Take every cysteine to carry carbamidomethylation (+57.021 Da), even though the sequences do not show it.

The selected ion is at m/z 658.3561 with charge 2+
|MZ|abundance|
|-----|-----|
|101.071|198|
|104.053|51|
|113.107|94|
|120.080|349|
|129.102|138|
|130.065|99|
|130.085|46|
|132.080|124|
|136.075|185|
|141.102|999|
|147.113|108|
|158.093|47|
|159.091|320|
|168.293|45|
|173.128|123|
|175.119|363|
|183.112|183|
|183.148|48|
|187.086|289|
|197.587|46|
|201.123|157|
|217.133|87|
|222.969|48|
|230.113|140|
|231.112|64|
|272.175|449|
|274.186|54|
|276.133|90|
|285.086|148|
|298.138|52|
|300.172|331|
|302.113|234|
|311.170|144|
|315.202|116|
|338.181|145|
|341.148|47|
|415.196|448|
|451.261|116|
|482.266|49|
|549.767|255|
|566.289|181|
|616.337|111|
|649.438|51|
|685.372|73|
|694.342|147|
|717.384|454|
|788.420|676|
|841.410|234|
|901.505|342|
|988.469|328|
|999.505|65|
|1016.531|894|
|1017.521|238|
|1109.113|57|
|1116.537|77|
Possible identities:
- LWDLATNEVVR | 99%
Calculated mass: 1314.6932 Da; Matched intensity: 45%; Cleavages seen: 7 of 10; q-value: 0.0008; Protein match: Target of rapamycin complex subunit LST8 (DASC09_057250, A0AAV5QV40); Location: 277-287; Measured neutral mass: 1314.698 Da
Peak labels:
ion	m/z
y(9)	1016.531
y(7)	788.420
y(6)	717.384
a(2)	272.175
b(3)	415.196
y(1)	175.119
y(8)	901.505
b(2)	300.172
W immonium	159.091
WD internal	302.113
y(8)²⁺	451.261
y(5)	616.337
y(9)-NH3	999.505
y(2)	274.186
y(1)-NH3	158.093

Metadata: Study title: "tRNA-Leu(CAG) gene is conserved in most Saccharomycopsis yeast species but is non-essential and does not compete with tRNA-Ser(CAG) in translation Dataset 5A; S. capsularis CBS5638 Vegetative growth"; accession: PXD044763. The sample derives from Saccharomycopsis capsularis. Sample details: strain: CBS5638; material: cells; time: 3 days (vegetative growth); medium: YPD agar. Protein cleavage by trypsin. Run on Q Exactive. Note that fragments of known charge are reported as if singly charged.